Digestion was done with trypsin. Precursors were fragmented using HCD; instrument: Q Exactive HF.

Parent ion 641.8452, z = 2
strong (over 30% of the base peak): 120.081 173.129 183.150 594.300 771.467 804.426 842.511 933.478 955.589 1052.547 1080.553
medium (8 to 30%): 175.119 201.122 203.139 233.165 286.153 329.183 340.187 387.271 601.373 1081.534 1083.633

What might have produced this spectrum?
ERPPNPIEFLA
Reliability: 99%
Not ruled out: none close

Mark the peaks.
203.139 is y2; 286.153 is b2; 594.300 is b5; 804.426 is b7; 933.478 is b8; 1080.553 is b9; 1052.547 is a9; 340.187 is int PIE; 120.081 is imm. F

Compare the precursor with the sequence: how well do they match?
The mass error is +3.2 ppm, as the calculated m/z is 641.8431.

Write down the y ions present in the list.
y2.